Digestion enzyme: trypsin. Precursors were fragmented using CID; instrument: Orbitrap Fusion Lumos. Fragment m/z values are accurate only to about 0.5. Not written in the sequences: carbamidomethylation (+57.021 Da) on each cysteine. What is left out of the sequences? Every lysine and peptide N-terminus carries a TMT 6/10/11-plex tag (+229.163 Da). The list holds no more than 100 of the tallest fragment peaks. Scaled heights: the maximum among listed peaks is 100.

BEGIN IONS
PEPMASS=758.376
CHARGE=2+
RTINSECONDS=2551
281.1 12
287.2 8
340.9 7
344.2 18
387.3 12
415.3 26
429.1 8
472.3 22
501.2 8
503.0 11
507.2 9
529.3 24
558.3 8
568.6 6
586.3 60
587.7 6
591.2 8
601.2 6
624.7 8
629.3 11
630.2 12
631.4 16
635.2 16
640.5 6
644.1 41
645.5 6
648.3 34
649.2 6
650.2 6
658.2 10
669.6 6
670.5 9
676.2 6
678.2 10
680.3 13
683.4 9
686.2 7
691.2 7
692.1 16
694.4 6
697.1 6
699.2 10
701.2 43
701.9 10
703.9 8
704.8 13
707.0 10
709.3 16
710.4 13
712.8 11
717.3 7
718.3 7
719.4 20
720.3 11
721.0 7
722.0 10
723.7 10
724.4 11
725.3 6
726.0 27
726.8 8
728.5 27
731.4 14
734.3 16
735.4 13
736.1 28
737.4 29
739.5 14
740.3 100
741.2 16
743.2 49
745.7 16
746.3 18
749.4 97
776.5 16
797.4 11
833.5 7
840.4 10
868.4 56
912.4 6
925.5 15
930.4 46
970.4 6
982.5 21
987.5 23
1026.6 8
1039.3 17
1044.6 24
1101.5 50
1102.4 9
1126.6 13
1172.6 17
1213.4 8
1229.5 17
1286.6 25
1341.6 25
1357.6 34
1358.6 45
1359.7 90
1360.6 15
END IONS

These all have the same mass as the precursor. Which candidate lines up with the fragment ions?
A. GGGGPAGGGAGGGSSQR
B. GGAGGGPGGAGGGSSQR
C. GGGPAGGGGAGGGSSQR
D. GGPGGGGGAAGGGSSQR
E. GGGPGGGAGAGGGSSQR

GGAGGGPGGAGGGSSQR (B). b and y ions matched in the spectrum: 22 for A, 27 for B, 21 for C, 18 for D and 20 for E.

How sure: 99%
Explained peaks: 287.2 is b1, 344.2 is b2, 387.3 is a3, 415.3 is b3, 472.3 is b4, 529.3 is b5, 558.3 is a6, 586.3 is b6, 591.2 is y6, 648.3 is y7, 649.2 is y7+i, 683.4 is b7, 719.4 is y8, 720.3 is y8+i, 740.3 is b8, 741.2 is b8+i, 749.4 is parent-H2O^2, 776.5 is y9, 797.4 is b9, 833.5 is y10, 868.4 is b10, 912.4 is y11-H2O, 925.5 is b11, 930.4 is y11, 970.4 is y12-NH3, 982.5 is b12, 987.5 is y12, 1044.6 is y13, 1101.5 is y14, 1102.4 is y14+i, 1126.6 is b14, 1172.6 is y15, 1229.5 is y16, 1341.6 is b16